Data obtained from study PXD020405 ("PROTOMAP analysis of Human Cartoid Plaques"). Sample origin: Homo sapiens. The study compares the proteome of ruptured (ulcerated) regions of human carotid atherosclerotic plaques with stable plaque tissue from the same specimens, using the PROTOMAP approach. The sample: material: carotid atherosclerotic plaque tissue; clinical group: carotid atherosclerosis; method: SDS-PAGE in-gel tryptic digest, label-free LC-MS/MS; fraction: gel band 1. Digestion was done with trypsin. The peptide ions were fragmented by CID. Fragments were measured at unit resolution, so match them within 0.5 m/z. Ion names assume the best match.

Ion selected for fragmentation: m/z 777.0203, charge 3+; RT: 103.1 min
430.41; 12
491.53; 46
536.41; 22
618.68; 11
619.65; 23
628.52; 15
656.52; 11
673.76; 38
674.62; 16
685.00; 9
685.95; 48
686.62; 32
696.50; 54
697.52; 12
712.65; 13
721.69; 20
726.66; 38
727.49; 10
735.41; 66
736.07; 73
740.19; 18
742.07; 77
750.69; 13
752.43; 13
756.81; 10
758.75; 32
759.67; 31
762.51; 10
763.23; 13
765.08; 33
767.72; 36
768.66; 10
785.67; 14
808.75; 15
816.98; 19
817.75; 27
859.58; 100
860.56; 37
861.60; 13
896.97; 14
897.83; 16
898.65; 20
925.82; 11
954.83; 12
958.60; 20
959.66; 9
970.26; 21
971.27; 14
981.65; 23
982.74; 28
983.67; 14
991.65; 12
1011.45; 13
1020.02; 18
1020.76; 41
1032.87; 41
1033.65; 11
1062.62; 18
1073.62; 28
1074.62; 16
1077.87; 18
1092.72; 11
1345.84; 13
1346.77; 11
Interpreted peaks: 859.58 -> y6, 735.41 -> b13 2+, 696.50 -> y5, 685.95 -> b12 2+, 1032.87 -> y17 2+, 726.66 -> b13-H2O 2+, 860.56 -> y6 isotope, 1073.62 -> y8, 536.41 -> y4, 958.60 -> y7, 816.98 -> b14 2+, 1077.87 -> b18 2+, 1020.02 -> b17 2+, 1074.62 -> y8 isotope, 628.52 -> b11 2+, 896.97 -> b15 2+, 430.41 -> y6 2+, 697.52 -> y5 isotope, 991.65 -> b9, 954.83 -> y15 2+, 1092.72 -> b10, 656.52 -> b6-H2O, 959.66 -> y7 isotope
Best match: TYGVRPSTETYDVYC[+57.0215]FVDR with an M+1 precursor
ID confidence: moderate
Other possibilities: TYGVRPSTETYDVYC[+57.0215]FVDR[+0.9840] (very weak)
Either deamidation, or the instrument picked a heavier isotope.
Measured neutral mass: 2328.039 Da (M+1 peak)